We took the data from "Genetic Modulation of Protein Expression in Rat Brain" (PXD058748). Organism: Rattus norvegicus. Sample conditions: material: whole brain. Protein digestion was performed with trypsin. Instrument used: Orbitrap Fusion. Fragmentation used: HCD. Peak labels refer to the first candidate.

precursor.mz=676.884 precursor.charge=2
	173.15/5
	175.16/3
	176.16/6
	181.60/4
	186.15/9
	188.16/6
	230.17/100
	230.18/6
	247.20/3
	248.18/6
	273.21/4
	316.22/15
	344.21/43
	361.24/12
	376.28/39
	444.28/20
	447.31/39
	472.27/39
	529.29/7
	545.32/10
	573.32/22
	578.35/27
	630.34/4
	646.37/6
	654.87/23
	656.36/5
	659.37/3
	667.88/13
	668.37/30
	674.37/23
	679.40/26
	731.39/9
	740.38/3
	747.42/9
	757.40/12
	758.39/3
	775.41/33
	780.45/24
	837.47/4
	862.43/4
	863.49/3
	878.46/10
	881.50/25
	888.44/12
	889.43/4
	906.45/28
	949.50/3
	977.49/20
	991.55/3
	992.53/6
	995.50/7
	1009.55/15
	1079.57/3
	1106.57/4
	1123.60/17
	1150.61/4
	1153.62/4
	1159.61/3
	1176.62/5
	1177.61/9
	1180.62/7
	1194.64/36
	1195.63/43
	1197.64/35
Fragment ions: 376.28 is y1 +K(tmt), 447.31 is y2 +A, 578.35 is y3 +M, 679.40 is y4 +T, 780.45 is y5 +T, 881.50 is y6 +T, 1009.55 is y7 +Q, 344.21 is b1 +(tmt)-N, 472.27 is b2 +Q, 573.32 is b3 +T, 674.37 is b4 +T, 775.41 is b5 +T, 906.45 is b6 +M, 977.49 is b7 +A, 863.49 is y6-18, 991.55 is y7-18, 992.53 is y7-17, 656.36 is b4-18, 757.40 is b5-18, 758.39 is b5-17, 888.44 is b6-18, 889.43 is b6-17, 316.22 is a1, 444.28 is a2, 545.32 is a3, 646.37 is a4, 747.42 is a5, 878.46 is a6, 949.50 is a7, 667.88 is prec-18^2, 668.37 is prec-17^2, 230.17 is whole tag
Peptide: (tmt)-NQTTTMAK(tmt) 0.99
PTMs: a TMT 6/10/11-plex tag on the N-terminus and a TMT 6/10/11-plex tag on K8 | Monoisotopic mass: 1351.7535 Da | Backbone bonds with an ion: 7 of 7 | Precursor neutral mass: 1351.753 Da | Order not fixed by the main ion series: none